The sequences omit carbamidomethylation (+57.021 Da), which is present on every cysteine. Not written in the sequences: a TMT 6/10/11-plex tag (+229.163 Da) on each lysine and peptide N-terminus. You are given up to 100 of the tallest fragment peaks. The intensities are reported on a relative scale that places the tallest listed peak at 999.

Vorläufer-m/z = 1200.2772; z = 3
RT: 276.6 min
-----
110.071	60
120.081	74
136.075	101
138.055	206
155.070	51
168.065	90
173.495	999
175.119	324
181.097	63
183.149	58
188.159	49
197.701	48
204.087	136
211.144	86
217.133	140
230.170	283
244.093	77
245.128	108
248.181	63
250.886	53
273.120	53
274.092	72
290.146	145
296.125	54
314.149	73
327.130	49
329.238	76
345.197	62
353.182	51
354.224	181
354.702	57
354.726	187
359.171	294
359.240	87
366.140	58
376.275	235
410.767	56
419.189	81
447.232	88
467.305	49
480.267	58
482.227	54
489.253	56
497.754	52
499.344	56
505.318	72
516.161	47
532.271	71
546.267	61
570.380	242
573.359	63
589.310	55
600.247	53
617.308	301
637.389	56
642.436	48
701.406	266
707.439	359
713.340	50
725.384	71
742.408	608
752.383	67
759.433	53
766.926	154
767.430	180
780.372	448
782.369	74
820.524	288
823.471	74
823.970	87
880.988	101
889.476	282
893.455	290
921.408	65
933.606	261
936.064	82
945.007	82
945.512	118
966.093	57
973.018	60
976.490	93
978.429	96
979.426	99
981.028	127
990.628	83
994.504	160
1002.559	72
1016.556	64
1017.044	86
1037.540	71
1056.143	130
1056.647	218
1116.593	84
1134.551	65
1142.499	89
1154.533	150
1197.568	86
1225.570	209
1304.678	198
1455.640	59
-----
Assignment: VLGAHIIGPGAGEMIN(+0.98)EAALALEYGASCEDIAR (low); VLGAHIIGPGAGEMINEAALALEYGASCEDIAR via the M+1 peak (low)
A deamidated peptide is hard to tell from a heavier isotope of the unmodified one.
Annotated peaks, taking the likeliest candidate:
175.119	y1+
359.240	y3+
921.408	y8+
978.429	y9+
329.238	b1+
499.344	b3+
570.380	b4+
707.439	b5+
354.224	b5++
820.524	b6+
410.767	b6++
933.606	b7+
467.305	b7++
990.628	b8+
701.406	b13++
766.926	b14++
823.471	b15++
880.988	b16++
981.028	b18++
110.071	imm. H
136.075	imm. Y
230.170	tag ion
767.430	b14++ 13C
823.970	b15++ 13C
979.426	y9+ 13C

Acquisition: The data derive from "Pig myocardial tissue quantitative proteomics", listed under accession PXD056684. Sampled organism(s): Sus scrofa domesticus. Sample conditions: strain: Large White; material: myocardial tissue. Proteins were cut into peptides with trypsin. The instrument in this experiment was Orbitrap Fusion; ions were fragmented by HCD.